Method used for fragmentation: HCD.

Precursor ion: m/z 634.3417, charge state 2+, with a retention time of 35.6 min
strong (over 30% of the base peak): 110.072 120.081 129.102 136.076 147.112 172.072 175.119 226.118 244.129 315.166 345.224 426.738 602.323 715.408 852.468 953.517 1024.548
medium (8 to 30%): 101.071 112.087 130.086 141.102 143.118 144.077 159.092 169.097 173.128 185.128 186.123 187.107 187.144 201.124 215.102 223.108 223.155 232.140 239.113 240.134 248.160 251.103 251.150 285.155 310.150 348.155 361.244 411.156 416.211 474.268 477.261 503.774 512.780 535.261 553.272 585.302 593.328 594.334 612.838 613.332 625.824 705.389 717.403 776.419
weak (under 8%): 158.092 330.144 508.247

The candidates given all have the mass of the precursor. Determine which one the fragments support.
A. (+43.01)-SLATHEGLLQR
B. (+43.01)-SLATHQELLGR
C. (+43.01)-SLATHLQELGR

Candidate C. Ion types: b and y; matched: 12 for A, 14 for B and 16 for C.

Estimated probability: 0.99
Labelled peaks:
- 175.119: y1
- 232.140: y2
- 345.224: y3
- 474.268: y4
- 602.323: y5
- 715.408: y6
- 852.468: y7
- 426.738: y7^2
- 953.517: y8
- 477.261: y8^2
- 1024.548: y9
- 512.780: y9^2
- 244.129: b2
- 315.166: b3
- 416.211: b4
- 553.272: b5
- 158.092: y1-NH3
- 585.302: y5-NH3
- 503.774: y9-H2O^2
- 226.118: b2-H2O
- 535.261: b5-H2O
- 625.824: prec-NH3^2
- 185.128: int(LA)
- 223.155: int(HL-CO)
- 239.113: int(TH)
- 251.150: int(HL)
- 310.150: int(ATH)
- 101.071: Imm-Q
- 110.072: Imm-H
- 112.087: Imm-R-NH3